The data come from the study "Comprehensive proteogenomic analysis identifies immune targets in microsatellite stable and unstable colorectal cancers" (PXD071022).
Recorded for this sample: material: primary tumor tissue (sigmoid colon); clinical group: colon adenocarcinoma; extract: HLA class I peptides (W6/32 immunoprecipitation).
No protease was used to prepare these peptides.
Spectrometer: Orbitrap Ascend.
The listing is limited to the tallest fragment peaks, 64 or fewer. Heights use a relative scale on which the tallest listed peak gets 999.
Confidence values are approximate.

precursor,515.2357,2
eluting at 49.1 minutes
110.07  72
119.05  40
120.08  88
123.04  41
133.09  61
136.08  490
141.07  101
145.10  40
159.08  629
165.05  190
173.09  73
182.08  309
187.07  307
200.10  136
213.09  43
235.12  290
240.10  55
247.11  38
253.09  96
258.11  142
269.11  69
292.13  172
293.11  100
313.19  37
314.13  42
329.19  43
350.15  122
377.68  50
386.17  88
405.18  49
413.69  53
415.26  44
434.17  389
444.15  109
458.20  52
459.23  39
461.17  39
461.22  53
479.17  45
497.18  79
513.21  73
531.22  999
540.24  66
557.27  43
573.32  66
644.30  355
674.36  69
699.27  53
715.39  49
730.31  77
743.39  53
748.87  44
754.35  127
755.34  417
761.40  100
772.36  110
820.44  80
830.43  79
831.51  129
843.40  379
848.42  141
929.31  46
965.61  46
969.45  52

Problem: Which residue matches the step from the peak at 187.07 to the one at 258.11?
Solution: Between the peaks lies a gap of 71.04, matching alanine (A), for which the residue mass is 71.04.

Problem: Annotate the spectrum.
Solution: 182.08 (y1), 434.17 (y3), 531.22 (y4), 644.30 (y5), 772.36 (y6), 843.40 (y7), 187.07 (b2), 258.11 (b3), 386.17 (b4), 513.21 (y4-H2O), 754.35 (y6-H2O), 755.34 (y6-NH3), 377.68 (y6-H2O 2+), 413.69 (y7-NH3 2+), 240.10 (b3-H2O), 159.08 (a2), 200.10 (internal-AQ), 235.12 (internal-PH), 253.09 (internal-HD), 313.19 (internal-AQL), 350.15 (internal-PHD), 110.07 (imm H), 136.08 (imm Y)

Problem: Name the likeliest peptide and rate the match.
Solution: DAAQLPHDY - near certain

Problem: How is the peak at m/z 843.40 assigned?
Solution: The peak at m/z 843.40 is y7: the last 7 residues (AQLPHDY), charge 1+.

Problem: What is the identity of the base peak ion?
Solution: m/z 531.22 corresponds to y4, i.e. the last 4 residues (PHDY), charge 1+.

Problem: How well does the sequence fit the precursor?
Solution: m/z (calc) = 515.2354; error = +0.5 ppm.

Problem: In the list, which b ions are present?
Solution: b2, b3 and b4.